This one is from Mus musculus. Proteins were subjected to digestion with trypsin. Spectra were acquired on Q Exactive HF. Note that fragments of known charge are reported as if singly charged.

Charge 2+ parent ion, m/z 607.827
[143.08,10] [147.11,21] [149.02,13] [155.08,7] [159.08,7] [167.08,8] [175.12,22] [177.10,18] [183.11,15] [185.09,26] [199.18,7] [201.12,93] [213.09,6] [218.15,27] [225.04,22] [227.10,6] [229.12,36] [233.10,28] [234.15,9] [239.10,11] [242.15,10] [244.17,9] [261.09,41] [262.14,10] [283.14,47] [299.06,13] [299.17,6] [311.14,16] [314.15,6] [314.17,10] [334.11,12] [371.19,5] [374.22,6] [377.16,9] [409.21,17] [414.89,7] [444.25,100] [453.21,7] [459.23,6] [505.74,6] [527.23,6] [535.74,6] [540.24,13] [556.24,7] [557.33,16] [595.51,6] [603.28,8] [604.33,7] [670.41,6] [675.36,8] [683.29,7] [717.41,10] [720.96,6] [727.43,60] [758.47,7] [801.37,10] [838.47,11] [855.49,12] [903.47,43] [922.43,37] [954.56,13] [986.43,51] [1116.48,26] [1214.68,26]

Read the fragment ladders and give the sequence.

The 2+ precursor at m/z 607.827 corresponds to a neutral mass of 1213.639 Da.

y ions: C-terminus first, starting mass water plus a proton (19.018):
y1 147.11: +128.09 = K
y2 218.15: +71.04 = A
y4 444.25: +226.10 = tentatively E + P, order unknown
y5 557.33: +113.08 = L/I
y6 670.41: +113.08 = L/I
y7 727.43: +57.02 = G
y8 855.49: +128.06 = Q
y9 954.56: +99.07 = V
Beyond the last y ion, up to the whole peptide (MH+): 260.09 = tentatively E + M, order unknown

Reading, N- to C-terminus: [260.09]VQGLL[226.10]AK (unresolved stretches are given as masses). Any L could be I.

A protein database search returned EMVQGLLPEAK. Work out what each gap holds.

Gap 260.09 -> EM (260.083)
Gap 226.10 -> PE (226.095)
Whole peptide: calculated 1213.638 Da, measured 1213.639.

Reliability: confident, 99%
Fragment annotation: 444.25 is y4, 201.12 is y2-NH3, 727.43 is y7, 261.09 is b2, 233.10 is a2, 218.15 is y2, 147.11 is y1, 557.33 is y5, 954.56 is y9, 855.49 is y8, 838.47 is y8-NH3, 670.41 is y6, 299.17 is int(QGL), 527.23 is b5-H2O